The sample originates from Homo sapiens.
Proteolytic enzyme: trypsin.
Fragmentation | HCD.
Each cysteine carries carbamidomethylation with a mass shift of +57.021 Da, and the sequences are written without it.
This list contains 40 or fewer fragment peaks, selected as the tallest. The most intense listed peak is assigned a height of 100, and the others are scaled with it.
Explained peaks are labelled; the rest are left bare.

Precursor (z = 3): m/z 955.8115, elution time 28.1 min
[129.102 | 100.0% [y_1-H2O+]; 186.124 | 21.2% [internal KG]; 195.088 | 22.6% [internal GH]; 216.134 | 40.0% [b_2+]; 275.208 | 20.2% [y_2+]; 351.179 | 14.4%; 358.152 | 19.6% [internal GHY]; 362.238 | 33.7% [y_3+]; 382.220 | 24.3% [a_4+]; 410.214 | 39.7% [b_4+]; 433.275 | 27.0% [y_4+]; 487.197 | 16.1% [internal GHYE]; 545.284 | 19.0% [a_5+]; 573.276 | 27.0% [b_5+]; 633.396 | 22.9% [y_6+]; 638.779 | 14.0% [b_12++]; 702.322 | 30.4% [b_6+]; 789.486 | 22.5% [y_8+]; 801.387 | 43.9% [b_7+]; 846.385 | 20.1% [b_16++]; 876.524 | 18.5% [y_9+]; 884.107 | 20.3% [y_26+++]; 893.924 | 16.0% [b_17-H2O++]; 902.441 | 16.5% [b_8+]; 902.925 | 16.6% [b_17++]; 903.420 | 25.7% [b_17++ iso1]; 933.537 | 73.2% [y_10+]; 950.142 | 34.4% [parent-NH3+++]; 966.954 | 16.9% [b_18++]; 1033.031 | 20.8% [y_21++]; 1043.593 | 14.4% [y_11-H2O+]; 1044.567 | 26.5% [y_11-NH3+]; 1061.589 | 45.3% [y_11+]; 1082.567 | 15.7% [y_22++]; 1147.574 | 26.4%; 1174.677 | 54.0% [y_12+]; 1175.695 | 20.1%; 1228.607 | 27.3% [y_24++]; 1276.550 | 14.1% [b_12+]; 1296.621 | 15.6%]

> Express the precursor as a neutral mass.
From (m/z − 1.00728) × 3 we get 2864.413 Da.

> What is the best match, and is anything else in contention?
SKGHYEVTGSDDETGKLQGSGVSLASKK
Certainty: 0.99
Next best: none found